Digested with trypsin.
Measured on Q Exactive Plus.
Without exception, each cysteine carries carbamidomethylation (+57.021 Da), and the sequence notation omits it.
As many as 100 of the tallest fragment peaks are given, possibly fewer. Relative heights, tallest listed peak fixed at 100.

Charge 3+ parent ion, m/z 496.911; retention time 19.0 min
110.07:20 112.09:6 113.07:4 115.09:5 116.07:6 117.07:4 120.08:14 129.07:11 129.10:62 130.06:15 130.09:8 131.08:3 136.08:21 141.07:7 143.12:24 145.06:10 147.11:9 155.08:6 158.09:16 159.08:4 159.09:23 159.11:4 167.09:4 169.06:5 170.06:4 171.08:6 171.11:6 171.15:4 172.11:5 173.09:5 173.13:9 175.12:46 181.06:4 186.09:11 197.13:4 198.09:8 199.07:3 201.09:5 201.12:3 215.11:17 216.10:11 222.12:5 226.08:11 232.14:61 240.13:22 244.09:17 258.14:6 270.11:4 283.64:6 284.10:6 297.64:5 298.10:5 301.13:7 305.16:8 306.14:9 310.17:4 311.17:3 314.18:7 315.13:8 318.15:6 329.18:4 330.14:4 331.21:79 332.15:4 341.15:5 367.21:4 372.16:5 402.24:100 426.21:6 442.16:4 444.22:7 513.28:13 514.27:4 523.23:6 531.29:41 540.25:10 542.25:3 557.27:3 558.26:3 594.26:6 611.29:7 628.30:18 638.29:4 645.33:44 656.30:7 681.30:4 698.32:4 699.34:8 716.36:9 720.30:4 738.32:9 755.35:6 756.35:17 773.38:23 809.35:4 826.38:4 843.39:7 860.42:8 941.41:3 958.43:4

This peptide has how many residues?
The peptide has 14 residues.

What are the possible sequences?
EKWNASGANEAVGR - 99%

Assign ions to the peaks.
y4 (402.24), y3 (331.21), y2 (232.14), y1 (175.12), y6 (645.33), y5 (531.29), internal AV-CO (143.12), y8 (773.38), Imm-W (159.09), b2-H2O (240.13), y6-NH3 (628.30), y2-NH3 (215.11), internal NE (244.09), y8-NH3 (756.35), y1-NH3 (158.09), y5-H2O (513.28), internal GA (129.07), internal NA (186.09), internal NE-H2O (226.08), internal ASG (216.10), b4-H2O (540.25), internal SG (145.06), y7 (716.36), internal ASG-H2O (198.09), y7-NH3 (699.34), internal ANE (315.13), y9 (860.42), internal AS-H2O (141.07), b5-H2O (611.29), b3 (444.22), y3-NH3 (314.18), y9-NH3 (843.39), internal WN (301.13), internal AV (171.11), Imm-R-NH3 (112.09), b7-H2O (755.35), b2 (258.14), b3-H2O (426.21), internal EA-CO (173.09), internal EA (201.09), b9 (958.43), internal AS (159.08), b8-H2O (826.38), b6-H2O (698.32), internal SG-CO (117.07), internal NASG (330.14), internal AS-CO (131.08), b9-NH3 (941.41), b4 (558.26)

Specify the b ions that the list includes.
b2, b3, b4 and b9.